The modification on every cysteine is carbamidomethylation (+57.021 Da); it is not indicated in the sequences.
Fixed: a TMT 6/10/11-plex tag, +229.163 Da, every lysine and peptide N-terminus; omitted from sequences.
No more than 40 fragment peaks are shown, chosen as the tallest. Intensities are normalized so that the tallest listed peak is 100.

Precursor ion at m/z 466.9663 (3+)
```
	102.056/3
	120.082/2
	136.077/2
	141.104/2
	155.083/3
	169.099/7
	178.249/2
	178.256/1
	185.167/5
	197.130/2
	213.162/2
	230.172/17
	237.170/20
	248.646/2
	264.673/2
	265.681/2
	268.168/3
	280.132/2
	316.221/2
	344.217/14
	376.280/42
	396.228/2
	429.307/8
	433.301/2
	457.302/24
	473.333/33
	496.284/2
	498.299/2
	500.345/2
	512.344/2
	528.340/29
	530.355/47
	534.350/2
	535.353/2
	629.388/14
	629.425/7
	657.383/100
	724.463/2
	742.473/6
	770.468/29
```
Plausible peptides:
#1 NIAELVGPK, almost certain
Modified residues: only the fixed ones
Formula: C58[13C]8H113N13[15N]2O17
Theoretical neutral mass: 1397.8648 Da
Mass error: +8.8 ppm
Share of listed intensity explained: 91%
Bond coverage: 8 of 8
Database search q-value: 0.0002
From protein: Methyltransferase domain-containing protein (Dhaf_4259, B8FUJ4)
Measured neutral mass: 1397.877 Da
Matched peaks: 102.056 -> imm. E; 155.083 -> GP internal; 185.167 -> LV-CO internal; 213.162 -> LV internal; 230.172 -> whole tag; 237.170 -> y2 2+; 265.681 -> y3 2+; 316.221 -> a1; 344.217 -> b1; 376.280 -> y1; 429.307 -> a2; 457.302 -> b2; 473.333 -> y2; 500.345 -> a3; 512.344 -> y3-H2O; 528.340 -> b3; 530.355 -> y3; 629.388 -> a4; 629.425 -> y4; 657.383 -> b4; 742.473 -> a5; 770.468 -> b5

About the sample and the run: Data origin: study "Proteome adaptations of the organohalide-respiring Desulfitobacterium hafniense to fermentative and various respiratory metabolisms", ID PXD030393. The material is from Desulfitobacterium hafniense DCB-2. Conditions of this sample: strain: DCB-2; material: cells; extract: OFF-Gel peptide fraction; fraction: 07. Protease: trypsin. The fragmentation method was HCD, and the measurements were made on Orbitrap Fusion Lumos.